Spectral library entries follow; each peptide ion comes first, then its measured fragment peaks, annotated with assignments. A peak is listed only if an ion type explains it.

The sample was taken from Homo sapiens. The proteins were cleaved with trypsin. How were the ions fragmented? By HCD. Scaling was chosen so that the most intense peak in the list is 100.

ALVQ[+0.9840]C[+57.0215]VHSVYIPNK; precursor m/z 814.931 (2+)
110.07=3(immonium H) 129.10=15(y1-H2O+) 130.09=3(y1-NH3+)
136.08=4(immonium Y) 147.11=9(y1+) 157.13=11(a2+)
184.11=3(internal PN-CO) 185.13=23(b2+) 212.10=25(internal PN)
244.13=4(y2-NH3+) 261.16=19(y2+) 284.20=3(b3+)
340.20=5(y3-H2O+) 341.18=18(y3-NH3+) 358.21=100(y3+)
471.29=8(y4+) 487.23=4(internal HSVY) 634.35=3(y5+)
664.82=5(y11-NH3++) 673.34=3(y11++) 722.87=4(y12++)
809.40=17(b7+) 820.46=9(y7+) 896.43=9(b8+)
957.52=13(y8+) 977.50=14(b9-H2O+) 995.50=18(b9+)
1056.57=3(y9+) 1141.54=3(b10-NH3+) 1158.57=35(b10+)
1271.65=38(b11+) 1345.65=4(y11+)
Est. probability: 0.99